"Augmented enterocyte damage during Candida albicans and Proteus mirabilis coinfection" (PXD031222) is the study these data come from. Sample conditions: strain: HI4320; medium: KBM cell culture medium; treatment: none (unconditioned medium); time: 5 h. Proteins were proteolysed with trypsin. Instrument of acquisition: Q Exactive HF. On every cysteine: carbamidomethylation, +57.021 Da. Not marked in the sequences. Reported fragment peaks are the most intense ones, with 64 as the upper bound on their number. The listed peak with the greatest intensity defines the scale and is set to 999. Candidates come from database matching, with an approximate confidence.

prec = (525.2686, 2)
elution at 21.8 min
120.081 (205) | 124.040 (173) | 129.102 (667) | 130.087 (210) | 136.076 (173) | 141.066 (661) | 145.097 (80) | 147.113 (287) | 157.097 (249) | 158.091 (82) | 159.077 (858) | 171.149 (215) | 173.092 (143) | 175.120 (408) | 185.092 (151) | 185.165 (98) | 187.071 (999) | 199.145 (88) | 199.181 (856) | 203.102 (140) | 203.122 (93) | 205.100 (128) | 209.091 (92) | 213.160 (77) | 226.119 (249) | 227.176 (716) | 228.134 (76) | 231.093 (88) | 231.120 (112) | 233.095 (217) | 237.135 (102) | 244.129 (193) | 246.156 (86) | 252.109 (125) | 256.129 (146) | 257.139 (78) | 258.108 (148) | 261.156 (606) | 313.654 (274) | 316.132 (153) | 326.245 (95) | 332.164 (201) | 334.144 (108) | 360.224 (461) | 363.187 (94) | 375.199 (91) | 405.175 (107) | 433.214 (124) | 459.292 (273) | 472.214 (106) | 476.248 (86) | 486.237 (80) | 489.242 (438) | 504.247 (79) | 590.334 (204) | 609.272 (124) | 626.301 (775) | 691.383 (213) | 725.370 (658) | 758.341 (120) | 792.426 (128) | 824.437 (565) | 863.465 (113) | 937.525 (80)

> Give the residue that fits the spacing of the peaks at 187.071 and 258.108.
The gap equals 71.037 and corresponds to alanine (A), which has a residue mass of 71.037.

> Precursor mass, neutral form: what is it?
Using (m/z − 1.00728) × 2, the mass is 1048.523 Da.

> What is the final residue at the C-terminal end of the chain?
K, that is, lysine.

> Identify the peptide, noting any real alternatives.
{"GEATTMVVNK": "secure"}

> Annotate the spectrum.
{"y1": 147.113, "y2": 261.156, "y3": 360.224, "y4": 459.292, "y5": 590.334, "y6": 691.383, "y7": 792.426, "y8": 863.465, "b2": 187.071, "b3": 258.108, "y1-H2O": 129.102, "y1-NH3": 130.087, "y2-NH3": 244.129, "a2": 159.077, "int TTM-H2O": 316.132, "int TMV": 332.164, "int TTM": 334.144, "int TTMV": 433.214}
Probably co-isolated: LLVVHNAER, 2+, precursor 525.81. Ions: y1 175.120, b2 227.176, b3 326.245, y3 375.199, y4 489.242, y5 626.301, y6 725.370, y7 824.437, y8 937.525